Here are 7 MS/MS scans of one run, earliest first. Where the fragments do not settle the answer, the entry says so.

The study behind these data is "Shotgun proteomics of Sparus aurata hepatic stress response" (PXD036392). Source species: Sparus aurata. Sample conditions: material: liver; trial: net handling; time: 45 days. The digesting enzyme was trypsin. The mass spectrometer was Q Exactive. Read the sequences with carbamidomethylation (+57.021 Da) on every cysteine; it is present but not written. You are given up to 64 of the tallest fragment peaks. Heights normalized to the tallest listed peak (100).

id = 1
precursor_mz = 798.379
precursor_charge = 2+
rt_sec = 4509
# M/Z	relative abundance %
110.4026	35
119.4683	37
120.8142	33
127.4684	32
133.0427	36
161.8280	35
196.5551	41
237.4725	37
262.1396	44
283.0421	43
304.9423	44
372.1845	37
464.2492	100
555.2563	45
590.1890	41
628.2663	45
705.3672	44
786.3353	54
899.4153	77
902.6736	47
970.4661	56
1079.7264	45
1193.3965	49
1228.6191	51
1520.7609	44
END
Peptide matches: {"[Gln->pyro-Glu]-QLLCGAAIGTHNDDK": "fairly confident"}
Fragment assignments: 133.0427 (immonium C(cam)), 262.1396 (y2), 555.2563 (b5), 628.2663 (y5), 786.3353 (y7), 899.4153 (y8), 970.4661 (y9)

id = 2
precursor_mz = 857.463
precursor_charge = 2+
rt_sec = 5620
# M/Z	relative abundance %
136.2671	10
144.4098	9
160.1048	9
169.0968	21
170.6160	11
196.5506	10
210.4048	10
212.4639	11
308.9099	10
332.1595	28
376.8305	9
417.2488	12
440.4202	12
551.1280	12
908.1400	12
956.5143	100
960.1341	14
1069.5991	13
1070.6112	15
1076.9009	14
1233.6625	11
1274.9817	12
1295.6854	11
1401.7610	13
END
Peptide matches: {"IAEPAYLPTQQDVLR": "tentative"}
Fragment assignments: 332.1595 (internal-PAY), 956.5143 (b9), 1069.5991 (y9), 1070.6112 (y9 13C)

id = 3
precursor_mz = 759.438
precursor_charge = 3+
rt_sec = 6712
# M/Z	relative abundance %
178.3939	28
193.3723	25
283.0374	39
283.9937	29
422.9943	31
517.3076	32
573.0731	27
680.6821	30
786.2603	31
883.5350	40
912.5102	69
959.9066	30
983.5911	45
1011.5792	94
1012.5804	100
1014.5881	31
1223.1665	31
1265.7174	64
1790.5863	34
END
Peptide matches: {"LREGETIIVPGVEGPIVTQIR": "fairly confident"}
Fragment assignments: 517.3076 (y4), 883.5350 (y8), 912.5102 (b8), 983.5911 (a9), 1011.5792 (b9), 1012.5804 (y9), 1265.7174 (y12)

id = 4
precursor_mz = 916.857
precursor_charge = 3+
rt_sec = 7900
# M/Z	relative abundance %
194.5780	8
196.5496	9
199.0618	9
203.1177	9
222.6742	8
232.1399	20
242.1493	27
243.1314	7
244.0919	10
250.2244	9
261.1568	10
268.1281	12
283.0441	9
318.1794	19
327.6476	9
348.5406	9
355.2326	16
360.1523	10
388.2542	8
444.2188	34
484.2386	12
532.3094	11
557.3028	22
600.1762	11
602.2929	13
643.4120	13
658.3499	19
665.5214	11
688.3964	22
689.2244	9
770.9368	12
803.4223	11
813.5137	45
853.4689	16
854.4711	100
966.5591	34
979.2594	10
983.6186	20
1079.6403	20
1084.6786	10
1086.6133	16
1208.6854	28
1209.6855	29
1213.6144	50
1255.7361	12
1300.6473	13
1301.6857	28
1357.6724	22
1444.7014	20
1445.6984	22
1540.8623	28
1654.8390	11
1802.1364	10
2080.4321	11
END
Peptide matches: {"AGILKPGDTIIEPTSGNTGIGLALAAAVK": "fairly confident"}
Fragment assignments: 242.1493 (b3), 355.2326 (b4), 360.1523 (internal-TSGN), 388.2542 (y4), 484.2386 (internal-PGDTI), 643.4120 (y7), 770.9368 (y17²⁺), 813.5137 (y9), 853.4689 (b9), 966.5591 (b10), 983.6186 (y11), 1079.6403 (b11), 1084.6786 (y12), 1208.6854 (b12), 1209.6855 (b12 13C), 1255.7361 (y14), 1540.8623 (y17)
Probable second peptide in the scan: GIFASGSPFDPVTLPDGR, 2+, precursor 916.96. Ions: 232.1399 (y2), 318.1794 (b3), 444.2188 (y4), 557.3028 (y5), 658.3499 (y6), 854.4711 (y8), 1213.6144 (y11), 1300.6473 (y12), 1357.6724 (y13), 1444.7014 (y14)

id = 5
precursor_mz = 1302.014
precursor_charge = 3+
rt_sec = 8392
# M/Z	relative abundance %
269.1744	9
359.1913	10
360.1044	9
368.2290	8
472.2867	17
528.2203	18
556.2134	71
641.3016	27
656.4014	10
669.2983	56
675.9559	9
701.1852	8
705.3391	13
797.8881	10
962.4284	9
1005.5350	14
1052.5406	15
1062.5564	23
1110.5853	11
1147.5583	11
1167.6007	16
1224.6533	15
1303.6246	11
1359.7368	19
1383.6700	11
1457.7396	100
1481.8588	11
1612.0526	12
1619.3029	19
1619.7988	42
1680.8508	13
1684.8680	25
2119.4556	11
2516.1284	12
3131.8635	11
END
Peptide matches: {"LLIVTDPRADHQPLTEASYVNIPTIALCNTDSPLR": "tentative"}
Fragment assignments: 368.2290 (y3-NH3), 472.2867 (y4), 705.3391 (internal-PRADHQ), 962.4284 (y8), 1052.5406 (b19-NH3²⁺), 1110.5853 (b20²⁺), 1167.6007 (b21²⁺), 1359.7368 (b12), 1457.7396 (y13), 1684.8680 (y15)

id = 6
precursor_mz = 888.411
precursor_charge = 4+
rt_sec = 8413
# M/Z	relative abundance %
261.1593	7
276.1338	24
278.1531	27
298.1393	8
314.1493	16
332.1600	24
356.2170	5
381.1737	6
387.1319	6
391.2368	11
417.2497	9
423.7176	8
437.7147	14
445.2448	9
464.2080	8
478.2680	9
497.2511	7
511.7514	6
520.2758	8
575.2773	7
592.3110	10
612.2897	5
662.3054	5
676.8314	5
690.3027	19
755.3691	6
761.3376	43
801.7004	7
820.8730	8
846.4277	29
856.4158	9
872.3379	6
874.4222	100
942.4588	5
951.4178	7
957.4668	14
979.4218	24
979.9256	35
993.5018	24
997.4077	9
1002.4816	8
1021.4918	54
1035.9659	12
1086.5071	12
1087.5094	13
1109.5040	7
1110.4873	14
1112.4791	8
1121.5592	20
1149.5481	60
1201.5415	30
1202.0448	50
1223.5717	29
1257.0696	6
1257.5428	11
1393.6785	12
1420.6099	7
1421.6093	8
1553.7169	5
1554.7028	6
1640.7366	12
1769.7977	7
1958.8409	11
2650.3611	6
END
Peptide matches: {"FRCPEALFQPSFLGMESCGIHETTYNSIMK": "confident"}
Fragment assignments: 261.1593 (internal-LF), 276.1338 (internal-FQ), 278.1531 (y2), 298.1393 (internal-PEA), 314.1493 (internal-PSF-H2O), 332.1600 (internal-PSF), 381.1737 (b6²⁺), 387.1319 (internal-CPE), 391.2368 (y3), 437.7147 (b7²⁺), 445.2448 (internal-PSFL), 464.2080 (b3), 478.2680 (y4), 575.2773 (b9²⁺), 592.3110 (y5), 612.2897 (y10²⁺), 662.3054 (a5), 690.3027 (b5), 755.3691 (y6), 761.3376 (b6), 820.8730 (y14²⁺), 846.4277 (a7), 856.4158 (y7), 874.4222 (b7), 957.4668 (y8), 979.4218 (y17²⁺), 979.9256 (y17²⁺ 13C), 993.5018 (a8), 1021.4918 (b8), 1035.9659 (y18²⁺), 1086.5071 (y9), 1087.5094 (y9 13C), 1109.5040 (y19²⁺), 1121.5592 (a9), 1149.5481 (b9), 1201.5415 (y21²⁺), 1202.0448 (y21²⁺ 13C), 1223.5717 (y10), 1257.0696 (y22-NH3²⁺), 1393.6785 (y12), 1553.7169 (y13), 1640.7366 (y14)

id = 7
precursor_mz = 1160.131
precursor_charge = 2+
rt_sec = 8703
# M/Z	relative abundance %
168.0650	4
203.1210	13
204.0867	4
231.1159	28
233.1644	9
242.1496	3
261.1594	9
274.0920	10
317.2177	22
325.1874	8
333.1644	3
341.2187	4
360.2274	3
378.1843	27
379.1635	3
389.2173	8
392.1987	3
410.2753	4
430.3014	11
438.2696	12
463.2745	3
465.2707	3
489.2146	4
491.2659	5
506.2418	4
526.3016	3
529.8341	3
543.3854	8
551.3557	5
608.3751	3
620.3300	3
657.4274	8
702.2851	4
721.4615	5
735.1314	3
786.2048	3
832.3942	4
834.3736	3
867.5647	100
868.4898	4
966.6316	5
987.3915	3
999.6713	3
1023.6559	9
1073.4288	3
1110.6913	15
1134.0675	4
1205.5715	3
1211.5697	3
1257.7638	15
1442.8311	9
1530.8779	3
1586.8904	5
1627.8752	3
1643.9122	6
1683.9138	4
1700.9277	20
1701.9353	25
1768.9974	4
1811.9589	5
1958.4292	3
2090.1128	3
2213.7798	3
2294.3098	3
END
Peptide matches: {"VMFLQGGGSGQFSGVPLNLIGLK": "confident"}
Fragment assignments: 203.1210 (a2), 231.1159 (b2), 233.1644 (internal-FL-CO), 242.1496 (internal-LQ), 261.1594 (internal-FL), 317.2177 (y3), 325.1874 (internal-PLN), 341.2187 (internal-LNL), 378.1843 (b3), 389.2173 (internal-FLQ), 392.1987 (internal-MFL), 430.3014 (y4), 438.2696 (internal-PLNL), 463.2745 (a4), 491.2659 (b4), 543.3854 (y5), 551.3557 (internal-PLNLI), 608.3751 (internal-PLNLIG), 657.4274 (y6), 867.5647 (y8), 966.6316 (y9), 1023.6559 (y10), 1110.6913 (y11), 1257.7638 (y12), 1442.8311 (y14), 1586.8904 (y16), 1643.9122 (y17), 1683.9138 (y18-NH3), 1700.9277 (y18), 1701.9353 (y18 13C), 1811.9589 (y19-NH3)